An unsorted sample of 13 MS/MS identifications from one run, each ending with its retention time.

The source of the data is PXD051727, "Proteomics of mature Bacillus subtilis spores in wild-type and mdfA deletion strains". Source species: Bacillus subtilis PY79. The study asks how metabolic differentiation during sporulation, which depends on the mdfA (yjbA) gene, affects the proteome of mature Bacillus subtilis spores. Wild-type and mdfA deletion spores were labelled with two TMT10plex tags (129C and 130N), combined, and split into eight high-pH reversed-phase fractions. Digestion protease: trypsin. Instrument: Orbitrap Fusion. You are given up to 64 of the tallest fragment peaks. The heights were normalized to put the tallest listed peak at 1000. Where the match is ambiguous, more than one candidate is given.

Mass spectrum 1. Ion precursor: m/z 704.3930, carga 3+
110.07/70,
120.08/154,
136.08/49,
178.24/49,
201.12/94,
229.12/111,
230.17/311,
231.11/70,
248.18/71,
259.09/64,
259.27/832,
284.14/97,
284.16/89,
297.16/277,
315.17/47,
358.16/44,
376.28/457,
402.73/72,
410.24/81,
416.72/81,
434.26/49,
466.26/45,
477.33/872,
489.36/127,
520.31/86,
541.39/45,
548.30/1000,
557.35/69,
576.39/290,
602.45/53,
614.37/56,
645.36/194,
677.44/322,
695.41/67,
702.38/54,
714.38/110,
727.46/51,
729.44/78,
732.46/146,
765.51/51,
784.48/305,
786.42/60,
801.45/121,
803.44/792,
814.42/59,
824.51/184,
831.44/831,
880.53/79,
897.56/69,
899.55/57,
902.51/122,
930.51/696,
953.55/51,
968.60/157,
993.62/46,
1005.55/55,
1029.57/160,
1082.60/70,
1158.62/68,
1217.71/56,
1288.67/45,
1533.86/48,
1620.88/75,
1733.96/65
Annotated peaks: 376.28 y1; 477.33 y2; 576.39 y3; 677.44 y4; 824.51 y5; 953.55 y6; 1082.60 y7; 434.26 b2; 548.30 b3; 645.36 b4; 831.44 b5; 930.51 b6; 1029.57 b7; 1158.62 b8; 520.31 a3; 803.44 a5; 902.51 a6; 201.12 int TV; 229.12 int VE; 259.09 int EE; 284.14 int PW; 358.16 int VEE; 120.08 F immonium; 230.17 cleaved tag
Ranking: {"[TMT6plex]-FGNPWVVEEFTVTK[TMT6plex]": 0.99}
tR = 98.6 min

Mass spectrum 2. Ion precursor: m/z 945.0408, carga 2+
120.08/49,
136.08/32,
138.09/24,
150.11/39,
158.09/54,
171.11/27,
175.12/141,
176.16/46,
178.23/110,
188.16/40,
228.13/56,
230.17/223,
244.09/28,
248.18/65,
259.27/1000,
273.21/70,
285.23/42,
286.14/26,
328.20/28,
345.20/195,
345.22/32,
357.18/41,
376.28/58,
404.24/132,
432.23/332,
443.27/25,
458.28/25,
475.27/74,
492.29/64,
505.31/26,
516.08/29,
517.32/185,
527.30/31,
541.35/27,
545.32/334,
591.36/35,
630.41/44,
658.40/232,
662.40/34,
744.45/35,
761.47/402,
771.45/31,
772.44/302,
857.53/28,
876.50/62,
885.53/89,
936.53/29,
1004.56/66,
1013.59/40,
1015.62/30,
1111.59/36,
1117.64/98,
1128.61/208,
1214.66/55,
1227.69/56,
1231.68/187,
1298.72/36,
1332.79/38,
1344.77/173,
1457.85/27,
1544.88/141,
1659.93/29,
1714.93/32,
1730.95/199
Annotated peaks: 175.12 y1; 345.22 y3; 492.29 y4; 591.36 y5; 662.40 y6; 761.47 y7; 876.50 y8; 1004.56 y9; 1117.64 y10; 1231.68 y11; 1344.77 y12; 1457.85 y13; 345.20 b1; 432.23 b2; 545.32 b3; 658.40 b4; 772.44 b5; 885.53 b6; 1013.59 b7; 1128.61 b8; 1227.69 b9; 1298.72 b10; 158.09 y1-NH3; 328.20 y3-NH3; 475.27 y4-NH3; 744.45 y7-NH3; 1214.66 y11-NH3; 527.30 b3-H2O; 1111.59 b8-NH3; 404.24 a2; 517.32 a3; 630.41 a4; 857.53 a6; 936.53 p-NH3++; 171.11 int VA; 228.13 int IN; 244.09 int QD; 286.14 int DVA; 357.18 int LQD; 120.08 F immonium; 230.17 cleaved tag
Ranking: {"[TMT6plex]-DSIINLQDVAVFGLR": 0.99}
tR = 102.4 min

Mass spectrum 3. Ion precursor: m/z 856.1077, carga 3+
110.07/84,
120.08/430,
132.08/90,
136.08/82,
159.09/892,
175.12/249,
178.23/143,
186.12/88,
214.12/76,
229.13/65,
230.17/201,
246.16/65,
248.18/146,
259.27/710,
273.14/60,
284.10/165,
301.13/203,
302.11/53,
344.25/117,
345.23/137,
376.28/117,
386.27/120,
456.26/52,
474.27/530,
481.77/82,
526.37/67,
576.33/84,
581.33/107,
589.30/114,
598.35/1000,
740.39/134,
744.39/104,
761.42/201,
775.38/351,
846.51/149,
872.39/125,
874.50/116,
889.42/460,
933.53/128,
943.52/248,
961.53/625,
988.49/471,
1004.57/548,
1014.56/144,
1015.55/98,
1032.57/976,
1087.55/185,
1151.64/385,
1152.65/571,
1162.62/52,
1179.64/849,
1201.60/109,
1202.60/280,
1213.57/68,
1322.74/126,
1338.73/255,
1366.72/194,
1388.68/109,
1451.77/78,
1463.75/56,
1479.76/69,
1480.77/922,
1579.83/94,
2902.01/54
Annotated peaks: 175.12 y1; 246.16 y2; 345.23 y3; 474.27 y4; 589.30 y5; 775.38 y6; 889.42 y7; 988.49 y8; 1087.55 y9; 1201.60 y10; 386.27 b1; 598.35 b3; 761.42 b4; 874.50 b5; 961.53 b6; 1032.57 b7; 1179.64 b8; 1479.76 b10; 740.39 b10++; 229.13 y2-NH3; 456.26 y4-H2O; 872.39 y7-NH3; 581.33 b3-NH3; 744.39 b4-NH3; 943.52 b6-H2O; 1014.56 b7-H2O; 1015.55 b7-NH3; 1162.62 b8-NH3; 846.51 a5; 933.53 a6; 1004.57 a7; 1151.64 a8; 1451.77 a10; 186.12 int NV-CO; 214.12 int NV; 273.14 int WN-CO; 301.13 int WN; 302.11 int WD; 120.08 F immonium; 136.08 Y immonium; 159.09 W immonium; 230.17 cleaved tag
Ranking: {"[TMT6plex]-RPDYISAFWNVVNWDEVAR": 0.99}
tR = 106.9 min

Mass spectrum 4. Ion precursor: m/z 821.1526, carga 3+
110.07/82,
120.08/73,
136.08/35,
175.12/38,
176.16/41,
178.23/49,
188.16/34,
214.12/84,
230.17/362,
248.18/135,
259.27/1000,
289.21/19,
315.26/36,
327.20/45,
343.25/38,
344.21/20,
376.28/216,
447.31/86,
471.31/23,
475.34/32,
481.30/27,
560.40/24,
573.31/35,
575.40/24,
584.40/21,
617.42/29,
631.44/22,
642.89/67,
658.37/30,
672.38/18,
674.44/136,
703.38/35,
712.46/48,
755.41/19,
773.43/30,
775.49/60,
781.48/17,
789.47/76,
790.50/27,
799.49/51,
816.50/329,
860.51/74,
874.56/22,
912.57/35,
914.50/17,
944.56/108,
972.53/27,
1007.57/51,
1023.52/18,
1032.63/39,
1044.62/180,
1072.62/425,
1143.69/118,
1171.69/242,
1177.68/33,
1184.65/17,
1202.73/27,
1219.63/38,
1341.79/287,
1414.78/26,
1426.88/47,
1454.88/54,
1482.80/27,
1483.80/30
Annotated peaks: 376.28 y1; 447.31 y2; 560.40 y3; 617.42 y4; 674.44 y5; 789.47 y6; 860.51 y7; 1007.57 y8; 1177.68 y10; 344.21 b1; 816.50 b3; 944.56 b4; 1072.62 b5; 1171.69 b6; 642.89 b7++; 1341.79 b8; 1454.88 b9; 914.50 b13-NH3++; 1044.62 a5; 1143.69 a6; 1426.88 a9; 120.08 F immonium; 230.17 cleaved tag
Ranking: {"[TMT6plex]-NK[TMT6plex]DQQVLGLFADGGLAK[TMT6plex]": 0.99}
tR = 78.2 min

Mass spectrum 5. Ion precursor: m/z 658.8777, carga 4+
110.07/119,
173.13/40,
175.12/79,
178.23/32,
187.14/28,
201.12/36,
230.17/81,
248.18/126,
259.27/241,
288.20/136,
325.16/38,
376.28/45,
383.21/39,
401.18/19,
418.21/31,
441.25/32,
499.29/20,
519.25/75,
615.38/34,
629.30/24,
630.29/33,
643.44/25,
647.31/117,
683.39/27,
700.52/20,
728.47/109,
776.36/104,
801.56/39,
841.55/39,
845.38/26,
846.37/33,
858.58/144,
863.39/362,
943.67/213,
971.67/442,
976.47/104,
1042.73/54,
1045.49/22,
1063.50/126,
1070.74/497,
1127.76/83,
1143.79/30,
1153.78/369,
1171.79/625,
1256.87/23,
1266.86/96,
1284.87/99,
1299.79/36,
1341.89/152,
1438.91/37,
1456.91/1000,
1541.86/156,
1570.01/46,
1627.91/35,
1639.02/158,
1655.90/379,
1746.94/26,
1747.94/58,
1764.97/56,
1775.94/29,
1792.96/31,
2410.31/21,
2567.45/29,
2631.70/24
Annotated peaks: 175.12 y1; 418.21 y3; 519.25 y4; 647.31 y5; 776.36 y6; 863.39 y7; 976.47 y8; 1063.50 y9; 700.52 b2; 801.56 b3; 858.58 b4; 971.67 b5; 1070.74 b6; 1171.79 b7; 1284.87 b8; 1341.89 b9; 1456.91 b10; 1570.01 b11; 401.18 y3-NH3; 629.30 y5-H2O; 630.29 y5-NH3; 845.38 y7-H2O; 846.37 y7-NH3; 1045.49 y9-H2O; 841.55 b4-NH3; 1153.78 b7-H2O; 1266.86 b8-H2O; 1438.91 b10-H2O; 1639.02 b12-H2O; 943.67 a5; 1042.73 a6; 1143.79 a7; 1256.87 a8; 173.13 int VT-CO; 201.12 int VT; 230.17 cleaved tag
Ranking: {"[TMT6plex]-K[TMT6plex]LTGIVTLGDLSLSEQTNER": 0.99}
tR = 82.2 min

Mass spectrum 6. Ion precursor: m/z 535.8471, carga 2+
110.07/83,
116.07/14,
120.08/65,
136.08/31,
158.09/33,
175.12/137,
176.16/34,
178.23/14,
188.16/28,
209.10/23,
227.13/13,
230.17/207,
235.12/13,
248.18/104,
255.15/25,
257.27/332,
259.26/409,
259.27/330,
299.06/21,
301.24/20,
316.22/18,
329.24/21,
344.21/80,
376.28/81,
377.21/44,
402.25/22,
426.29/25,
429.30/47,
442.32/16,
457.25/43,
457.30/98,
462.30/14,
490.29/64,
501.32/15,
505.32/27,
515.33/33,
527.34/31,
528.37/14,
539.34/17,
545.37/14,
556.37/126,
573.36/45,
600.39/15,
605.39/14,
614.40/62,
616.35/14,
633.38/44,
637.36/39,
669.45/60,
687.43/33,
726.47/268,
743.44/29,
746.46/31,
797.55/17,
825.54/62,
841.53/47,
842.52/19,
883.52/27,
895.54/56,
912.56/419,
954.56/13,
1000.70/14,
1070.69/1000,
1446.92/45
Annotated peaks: 175.12 y1; 402.25 y4; 515.33 y5; 614.40 y6; 344.21 b1; 457.30 b2; 556.37 b3; 669.45 b4; 726.47 b5; 825.54 b6; 158.09 y1-NH3; 539.34 b3-NH3; 316.22 a1; 429.30 a2; 528.37 a3; 797.55 a6; 527.34 p-NH3++; 1070.69 p; 230.17 cleaved tag
Ranking: {"[TMT6plex]-NIVLGVAR": 0.99}
Further peaks fit a co-eluting peptide: [TMT6plex]-VATVSLPR (2+), giving 501.32 b3; 600.39 b4; 687.43 b5; 743.44 y7
tR = 50.0 min

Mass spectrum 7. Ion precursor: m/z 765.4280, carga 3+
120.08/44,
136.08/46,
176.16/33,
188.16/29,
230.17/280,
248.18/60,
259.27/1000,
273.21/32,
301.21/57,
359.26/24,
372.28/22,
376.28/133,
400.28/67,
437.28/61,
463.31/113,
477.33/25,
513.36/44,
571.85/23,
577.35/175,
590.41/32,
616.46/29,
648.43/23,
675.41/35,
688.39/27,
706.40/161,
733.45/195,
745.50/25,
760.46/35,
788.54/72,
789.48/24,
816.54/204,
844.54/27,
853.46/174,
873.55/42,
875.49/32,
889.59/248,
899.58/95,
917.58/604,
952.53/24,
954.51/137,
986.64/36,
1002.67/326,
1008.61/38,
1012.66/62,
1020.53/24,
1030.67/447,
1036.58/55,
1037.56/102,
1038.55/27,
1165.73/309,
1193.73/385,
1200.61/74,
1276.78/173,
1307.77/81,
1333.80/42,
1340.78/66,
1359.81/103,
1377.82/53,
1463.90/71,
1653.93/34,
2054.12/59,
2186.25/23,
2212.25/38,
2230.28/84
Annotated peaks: 376.28 y1; 463.31 y2; 577.35 y3; 706.40 y4; 853.46 y5; 954.51 y6; 745.50 b3; 816.54 b4; 917.58 b5; 1030.67 b6; 1193.73 b7; 1340.78 b8; 688.39 y4-H2O; 1200.61 y8-CH4SO; 899.58 b5-H2O; 1012.66 b6-H2O; 1276.78 b8-CH4SO; 1377.82 b9-CH4SO; 1653.93 b11-CH4SO; 616.46 a2; 788.54 a4; 889.59 a5; 1002.67 a6; 120.08 F immonium; 136.08 Y immonium; 230.17 cleaved tag
Ranking: {"[TMT6plex]-GK[TMT6plex]TATIYM[Oxidation]TFENSK[TMT6plex]": 0.99}
tR = 58.3 min

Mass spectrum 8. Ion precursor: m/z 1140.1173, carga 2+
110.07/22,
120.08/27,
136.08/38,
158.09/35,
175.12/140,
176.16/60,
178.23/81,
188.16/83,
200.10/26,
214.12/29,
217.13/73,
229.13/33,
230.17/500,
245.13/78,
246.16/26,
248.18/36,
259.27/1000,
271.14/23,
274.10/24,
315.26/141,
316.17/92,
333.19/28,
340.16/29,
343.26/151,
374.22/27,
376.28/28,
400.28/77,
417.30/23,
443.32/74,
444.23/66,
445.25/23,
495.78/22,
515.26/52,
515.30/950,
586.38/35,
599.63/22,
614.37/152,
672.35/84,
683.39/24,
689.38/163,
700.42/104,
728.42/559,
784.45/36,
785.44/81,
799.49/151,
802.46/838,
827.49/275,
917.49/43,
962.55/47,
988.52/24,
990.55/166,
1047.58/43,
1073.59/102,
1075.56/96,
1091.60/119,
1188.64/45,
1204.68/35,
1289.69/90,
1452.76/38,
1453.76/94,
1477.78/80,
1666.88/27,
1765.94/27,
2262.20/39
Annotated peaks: 175.12 y1; 246.16 y2; 374.22 y3; 445.25 y4; 689.38 y6; 802.46 y7; 917.49 y8; 988.52 y9; 1075.56 y10; 1188.64 y11; 1289.69 y12; 1452.76 y13; 343.26 b1; 400.28 b2; 515.30 b3; 614.37 b4; 728.42 b5; 827.49 b6; 990.55 b7; 1091.60 b8; 1204.68 b9; 1477.78 b12; 158.09 y1-NH3; 229.13 y2-NH3; 672.35 y6-NH3; 785.44 y7-NH3; 1073.59 b8-H2O; 315.26 a1; 586.38 a4; 700.42 a5; 799.49 a6; 962.55 a7; 200.10 int AQ; 214.12 int VN; 217.13 int PF-CO; 245.13 int PF; 271.14 int AQA; 274.10 int SAD; 316.17 int PFA; 444.23 int PFAQ; 515.26 int PFAQA; 120.08 F immonium; 136.08 Y immonium; 230.17 cleaved tag
Ranking: {"[TMT6plex]-LGDVNVYTISADLPFAQAR": 0.99}
tR = 101.7 min

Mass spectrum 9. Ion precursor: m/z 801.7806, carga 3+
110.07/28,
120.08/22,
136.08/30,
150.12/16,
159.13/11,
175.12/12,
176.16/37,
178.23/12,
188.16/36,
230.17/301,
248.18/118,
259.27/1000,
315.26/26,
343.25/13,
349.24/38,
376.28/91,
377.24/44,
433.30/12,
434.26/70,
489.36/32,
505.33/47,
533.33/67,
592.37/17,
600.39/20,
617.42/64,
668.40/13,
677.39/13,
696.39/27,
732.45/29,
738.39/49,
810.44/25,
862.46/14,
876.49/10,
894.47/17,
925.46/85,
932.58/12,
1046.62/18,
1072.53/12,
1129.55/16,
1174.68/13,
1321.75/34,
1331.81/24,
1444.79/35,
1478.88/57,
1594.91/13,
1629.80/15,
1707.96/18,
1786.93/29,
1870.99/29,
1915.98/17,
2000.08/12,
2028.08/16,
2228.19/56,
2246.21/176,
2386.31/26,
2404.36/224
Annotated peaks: 376.28 y1; 489.36 y2; 617.42 y3; 732.45 y4; 1331.81 y8; 1478.88 y9; 1707.96 y11; 377.24 b1; 434.26 b2; 533.33 b3; 696.39 b4; 810.44 b5; 925.46 b6; 1072.53 b7; 1129.55 b8; 1786.93 b12; 2028.08 b14; 600.39 y3-NH3; 349.24 a1; 505.33 a3; 668.40 a4; 2000.08 a14; 120.08 F immonium; 136.08 Y immonium; 230.17 cleaved tag
Ranking: {"[TMT6plex]-FGVYNDFGANK[TMT6plex]DQLK[TMT6plex]": 0.99}
tR = 67.4 min

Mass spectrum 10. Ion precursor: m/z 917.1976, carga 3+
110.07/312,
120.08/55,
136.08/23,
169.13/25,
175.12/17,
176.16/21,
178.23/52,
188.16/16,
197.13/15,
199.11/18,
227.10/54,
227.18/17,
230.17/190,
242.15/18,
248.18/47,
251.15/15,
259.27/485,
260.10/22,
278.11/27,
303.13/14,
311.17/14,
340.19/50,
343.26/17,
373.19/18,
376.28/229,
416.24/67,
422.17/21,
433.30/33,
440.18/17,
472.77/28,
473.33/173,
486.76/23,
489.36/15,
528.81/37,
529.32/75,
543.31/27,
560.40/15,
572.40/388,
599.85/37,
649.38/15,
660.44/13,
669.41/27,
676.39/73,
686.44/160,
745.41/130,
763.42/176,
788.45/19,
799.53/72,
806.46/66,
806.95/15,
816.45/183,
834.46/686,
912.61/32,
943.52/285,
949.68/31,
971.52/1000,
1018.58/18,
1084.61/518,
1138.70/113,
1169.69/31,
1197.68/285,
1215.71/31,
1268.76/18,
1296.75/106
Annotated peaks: 376.28 y1; 572.40 y3; 686.44 y4; 799.53 y5; 912.61 y6; 1138.70 y8; 416.24 b2; 529.32 b3; 676.39 b4; 763.42 b5; 834.46 b6; 971.52 b7; 1084.61 b8; 1197.68 b9; 1296.75 b10; 669.41 y4-NH3; 745.41 b5-H2O; 816.45 b6-H2O; 806.46 a6; 943.52 a7; 1169.69 a9; 1268.76 a10; 169.13 int PV-CO; 197.13 int PV; 199.11 int PE-CO; 227.10 int PE; 227.18 int LL; 251.15 int HL; 311.17 int NPV; 340.19 int PEL; 110.07 H immonium; 120.08 F immonium; 230.17 cleaved tag
Ranking: {"[TMT6plex]-ADIFSAHLLVLSDPELLNPVK[TMT6plex]": 0.99}
tR = 110.7 min

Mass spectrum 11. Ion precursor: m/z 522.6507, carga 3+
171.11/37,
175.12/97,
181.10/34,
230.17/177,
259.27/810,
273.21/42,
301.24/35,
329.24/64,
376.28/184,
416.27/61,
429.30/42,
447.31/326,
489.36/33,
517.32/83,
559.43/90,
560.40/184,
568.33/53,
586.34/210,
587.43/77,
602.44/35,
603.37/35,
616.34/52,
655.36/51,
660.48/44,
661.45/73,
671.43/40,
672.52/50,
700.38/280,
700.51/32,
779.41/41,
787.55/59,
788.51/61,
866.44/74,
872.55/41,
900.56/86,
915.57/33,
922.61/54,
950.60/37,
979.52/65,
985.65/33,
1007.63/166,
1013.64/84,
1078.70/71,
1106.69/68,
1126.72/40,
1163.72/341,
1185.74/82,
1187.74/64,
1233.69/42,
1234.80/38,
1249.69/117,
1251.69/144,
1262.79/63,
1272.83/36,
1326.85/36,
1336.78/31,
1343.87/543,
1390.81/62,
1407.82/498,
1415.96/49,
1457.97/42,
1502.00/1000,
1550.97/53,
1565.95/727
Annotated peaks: 175.12 y1; 616.34 y6; 779.41 y7; 866.44 y8; 979.52 y9; 587.43 b1; 700.51 b2; 787.55 b3; 1007.63 b5; 1163.72 b7; 1262.79 b8; 559.43 a1; 672.52 a2; 1234.80 a8; 1565.95 p; 230.17 cleaved tag
Ranking: {"[TMT6plex]-K[TMT6plex]ISYGVGVER": 0.99}
tR = 39.8 min

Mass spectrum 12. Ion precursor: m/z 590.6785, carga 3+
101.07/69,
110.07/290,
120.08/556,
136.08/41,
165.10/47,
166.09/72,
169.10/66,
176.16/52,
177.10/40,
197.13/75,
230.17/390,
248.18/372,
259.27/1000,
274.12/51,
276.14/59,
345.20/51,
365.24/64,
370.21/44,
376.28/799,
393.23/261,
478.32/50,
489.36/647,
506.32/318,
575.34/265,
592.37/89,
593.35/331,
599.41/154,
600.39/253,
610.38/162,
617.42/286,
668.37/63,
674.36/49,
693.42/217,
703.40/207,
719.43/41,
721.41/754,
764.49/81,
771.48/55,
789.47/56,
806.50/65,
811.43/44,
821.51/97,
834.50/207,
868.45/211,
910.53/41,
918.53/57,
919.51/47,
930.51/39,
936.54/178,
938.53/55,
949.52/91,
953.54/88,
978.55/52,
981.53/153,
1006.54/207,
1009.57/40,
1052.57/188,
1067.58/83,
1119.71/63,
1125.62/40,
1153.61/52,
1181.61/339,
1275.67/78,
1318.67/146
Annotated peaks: 376.28 y1; 489.36 y2; 617.42 y3; 764.49 y4; 821.51 y5; 936.54 y6; 393.23 b1; 506.32 b2; 593.35 b3; 721.41 b4; 834.50 b5; 949.52 b6; 1006.54 b7; 1153.61 b8; 599.41 y3-H2O; 600.39 y3-NH3; 918.53 y6-H2O; 919.51 y6-NH3; 575.34 b3-H2O; 703.40 b4-H2O; 365.24 a1; 478.32 a2; 693.42 a4; 806.50 a5; 978.55 a7; 1125.62 a8; 276.14 int FQ; 101.07 Q immonium; 120.08 F immonium; 136.08 Y immonium; 230.17 cleaved tag
Ranking: {"[TMT6plex]-YLSQIDGFQLK[TMT6plex]": 0.99}
tR = 77.3 min

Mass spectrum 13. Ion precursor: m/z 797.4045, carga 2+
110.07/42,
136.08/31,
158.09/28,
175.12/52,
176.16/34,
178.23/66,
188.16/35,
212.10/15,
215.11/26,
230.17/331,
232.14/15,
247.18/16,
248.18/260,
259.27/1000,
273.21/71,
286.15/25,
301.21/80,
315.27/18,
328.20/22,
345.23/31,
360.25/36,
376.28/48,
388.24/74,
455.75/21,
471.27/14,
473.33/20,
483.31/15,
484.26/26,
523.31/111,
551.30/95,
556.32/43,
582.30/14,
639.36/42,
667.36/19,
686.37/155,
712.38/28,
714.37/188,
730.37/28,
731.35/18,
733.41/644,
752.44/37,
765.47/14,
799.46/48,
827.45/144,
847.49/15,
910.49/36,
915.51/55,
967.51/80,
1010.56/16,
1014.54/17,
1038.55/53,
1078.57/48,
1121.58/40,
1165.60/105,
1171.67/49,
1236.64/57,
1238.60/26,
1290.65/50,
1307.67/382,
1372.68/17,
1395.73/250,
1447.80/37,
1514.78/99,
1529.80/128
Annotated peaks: 175.12 y1; 232.14 y2; 345.23 y3; 301.21 b1; 388.24 b2; 551.30 b3; 714.37 b4; 827.45 b5; 158.09 y1-NH3; 215.11 y2-NH3; 328.20 y3-NH3; 556.32 y6-CH4SO; 910.49 b6-CH4SO; 967.51 b7-CH4SO; 1038.55 b8-CH4SO; 273.21 a1; 360.25 a2; 523.31 a3; 686.37 a4; 799.46 a5; 136.08 Y immonium; 230.17 cleaved tag
Ranking: {"[TMT6plex]-ASYYLM[Oxidation]GAM[Oxidation]LGR": 0.99}
tR = 55.4 min